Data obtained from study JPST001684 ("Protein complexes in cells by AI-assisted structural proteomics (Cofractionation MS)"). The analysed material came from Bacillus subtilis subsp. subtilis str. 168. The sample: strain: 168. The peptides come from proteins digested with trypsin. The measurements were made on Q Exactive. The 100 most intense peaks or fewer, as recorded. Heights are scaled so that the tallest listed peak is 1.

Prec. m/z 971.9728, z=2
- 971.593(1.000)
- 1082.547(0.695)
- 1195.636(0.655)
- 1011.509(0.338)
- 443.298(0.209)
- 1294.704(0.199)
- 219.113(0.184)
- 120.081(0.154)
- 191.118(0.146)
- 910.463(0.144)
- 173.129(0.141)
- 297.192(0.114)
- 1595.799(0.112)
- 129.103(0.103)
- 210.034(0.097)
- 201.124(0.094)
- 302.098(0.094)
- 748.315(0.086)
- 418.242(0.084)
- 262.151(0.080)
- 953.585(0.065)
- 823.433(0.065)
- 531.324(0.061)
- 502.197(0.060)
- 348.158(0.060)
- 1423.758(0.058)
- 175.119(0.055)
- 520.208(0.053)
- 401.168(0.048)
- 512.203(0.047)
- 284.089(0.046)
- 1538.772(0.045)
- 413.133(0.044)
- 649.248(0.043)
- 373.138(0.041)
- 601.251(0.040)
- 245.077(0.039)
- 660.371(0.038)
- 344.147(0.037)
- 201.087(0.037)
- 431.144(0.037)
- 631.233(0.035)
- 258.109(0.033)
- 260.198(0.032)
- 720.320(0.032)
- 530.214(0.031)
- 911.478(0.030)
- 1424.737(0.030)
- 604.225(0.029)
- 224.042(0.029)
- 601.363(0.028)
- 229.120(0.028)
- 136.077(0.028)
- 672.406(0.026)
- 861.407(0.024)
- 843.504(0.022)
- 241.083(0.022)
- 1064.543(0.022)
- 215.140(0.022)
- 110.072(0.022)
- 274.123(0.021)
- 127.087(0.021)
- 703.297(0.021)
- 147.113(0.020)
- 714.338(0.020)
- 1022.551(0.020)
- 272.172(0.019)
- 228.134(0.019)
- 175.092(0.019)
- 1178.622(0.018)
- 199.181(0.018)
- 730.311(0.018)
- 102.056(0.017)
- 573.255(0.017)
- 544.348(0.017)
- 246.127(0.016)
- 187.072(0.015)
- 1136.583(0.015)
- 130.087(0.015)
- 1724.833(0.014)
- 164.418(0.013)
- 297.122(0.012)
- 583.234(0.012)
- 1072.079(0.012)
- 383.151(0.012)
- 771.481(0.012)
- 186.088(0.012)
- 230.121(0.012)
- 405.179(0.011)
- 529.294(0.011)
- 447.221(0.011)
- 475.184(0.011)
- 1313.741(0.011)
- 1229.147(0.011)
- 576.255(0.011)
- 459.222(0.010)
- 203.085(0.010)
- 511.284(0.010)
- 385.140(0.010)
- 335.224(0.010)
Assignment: FAEGDEVIATSYELGVSR (99%)
Theoretical neutral mass: 1941.9320 Da
Mass error: -0.5 ppm
Bonds covered: 15 of 17
From protein: Putative quinone oxidoreductase YhfP (yhfP, O07615)
Position in protein: 81-98
Protein's organism: Bacillus subtilis
Residues whose order the peaks leave open: F1-A2, G15-V16
Annotated peaks: 175.12 -> y(1), 262.15 -> y(2), 418.24 -> y(4), 531.32 -> y(5), 660.37 -> y(6), 823.43 -> y(7), 910.46 -> y(8), 1011.51 -> y(9), 1082.55 -> y(10), 1195.64 -> y(11), 1294.70 -> y(12), 1423.76 -> y(13), 1538.77 -> y(14), 1595.80 -> y(15), 1724.83 -> y(16), 219.11 -> b(2), 348.16 -> b(3), 405.18 -> b(4), 520.21 -> b(5), 649.25 -> b(6), 748.32 -> b(7), 861.41 -> b(8), 1064.54 -> y(10)-H2O, 1178.62 -> y(11)-NH3, 502.20 -> b(5)-H2O, 631.23 -> b(6)-H2O, 730.31 -> b(7)-H2O, 191.12 -> a(2), 720.32 -> a(7), 187.07 -> int. EG, 201.09 -> int. AE, 201.12 -> int. EV-CO, 229.12 -> int. EV, 245.08 -> int. DE, 258.11 -> int. AEG, 284.09 -> int. EGD-H2O, 302.10 -> int. EGD, 344.15 -> int. DEV, 373.14 -> int. AEGD, 401.17 -> int. GDEV, 431.14 -> int. EGDE, 102.06 -> immonium E, 120.08 -> immonium F, 136.08 -> immonium Y